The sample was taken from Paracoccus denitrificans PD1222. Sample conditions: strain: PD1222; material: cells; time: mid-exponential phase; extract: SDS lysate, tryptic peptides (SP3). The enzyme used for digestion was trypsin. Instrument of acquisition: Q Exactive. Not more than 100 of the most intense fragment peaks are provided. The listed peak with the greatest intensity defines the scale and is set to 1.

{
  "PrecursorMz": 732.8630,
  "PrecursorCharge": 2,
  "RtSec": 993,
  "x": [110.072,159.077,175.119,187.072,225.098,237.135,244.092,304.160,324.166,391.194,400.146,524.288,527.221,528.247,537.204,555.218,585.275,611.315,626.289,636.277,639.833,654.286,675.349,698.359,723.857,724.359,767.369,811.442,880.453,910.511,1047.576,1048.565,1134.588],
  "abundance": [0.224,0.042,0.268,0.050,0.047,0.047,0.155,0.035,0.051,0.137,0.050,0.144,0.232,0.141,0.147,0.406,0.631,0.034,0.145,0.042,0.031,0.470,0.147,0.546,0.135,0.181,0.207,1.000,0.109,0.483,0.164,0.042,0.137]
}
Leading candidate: DAGSSHVILGHSER [almost certain, 99%]
Modified residues: none; Elemental formula: C60H97N21O22; Error: -0.2 ppm; Bonds covered: 12 of 13; Protein: Triosephosphate isomerase (tpiA, A1BA25); Location: 83-96; Protein's organism: Paracoccus denitrificans; Neutral mass: 1463.711 Da; Stretches of unproven order: none
Peak annotations: {"y1": 175.12, "y2": 304.16, "y3": 391.19, "y4": 528.25, "y5": 585.28, "y6": 698.36, "y7": 811.44, "y8": 910.51, "y9": 1047.58, "y9++": 524.29, "y11++": 611.32, "y12++": 639.83, "y13++": 675.35, "b2": 187.07, "b3": 244.09, "b6": 555.22, "b7": 654.29, "b8": 767.37, "b9": 880.45, "b5-H2O": 400.15, "b6-H2O": 537.20, "b7-H2O": 636.28, "a2": 159.08, "a6": 527.22, "a7": 626.29, "p-H2O++": 723.86, "int. SH": 225.10, "int. HV": 237.14, "int. SHV": 324.17, "imm(H)": 110.07, "p-H2O++ M+1": 724.36}